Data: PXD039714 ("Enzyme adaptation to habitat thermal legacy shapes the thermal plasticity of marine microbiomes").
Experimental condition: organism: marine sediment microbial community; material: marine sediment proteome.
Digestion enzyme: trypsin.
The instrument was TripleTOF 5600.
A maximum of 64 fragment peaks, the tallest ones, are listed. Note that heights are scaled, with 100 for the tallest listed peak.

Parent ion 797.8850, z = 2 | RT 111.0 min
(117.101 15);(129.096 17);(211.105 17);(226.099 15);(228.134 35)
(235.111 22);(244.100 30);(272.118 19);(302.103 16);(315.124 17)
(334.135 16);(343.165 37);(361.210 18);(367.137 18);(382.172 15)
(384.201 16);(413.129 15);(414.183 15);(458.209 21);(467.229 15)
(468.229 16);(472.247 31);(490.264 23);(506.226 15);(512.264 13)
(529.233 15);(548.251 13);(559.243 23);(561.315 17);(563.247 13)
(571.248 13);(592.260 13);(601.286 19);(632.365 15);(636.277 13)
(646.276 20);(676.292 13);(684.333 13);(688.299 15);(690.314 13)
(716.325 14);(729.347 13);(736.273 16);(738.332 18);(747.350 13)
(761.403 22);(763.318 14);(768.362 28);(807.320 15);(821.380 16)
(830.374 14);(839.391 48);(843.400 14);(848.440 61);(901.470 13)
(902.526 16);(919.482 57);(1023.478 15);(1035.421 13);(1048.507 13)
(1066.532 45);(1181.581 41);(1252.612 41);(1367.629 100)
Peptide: VQDADFASEAAELTK (99%)
Modifications: none; Molecular formula: C68H107N17O27; Monoisotopic mass: 1593.7522 Da; Explained intensity: 40%; Backbone bonds with an ion: 9 of 14; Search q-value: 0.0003; Precursor neutral mass: 1593.755 Da; Order taken from the database: V1-Q2, A11-K15
Peak annotations: 211.105 is b2-NH3 | 228.134 is b2 | 343.165 is b3 | 529.233 is b5 | 561.315 is y5 | 632.365 is y6 | 676.292 is b6 | 684.333 is y13^2 | 761.403 is y7 | 848.440 is y8 | 901.470 is y9-H2O | 919.482 is y9 | 1066.532 is y10 | 1181.581 is y11 | 1252.612 is y12 | 1367.629 is y13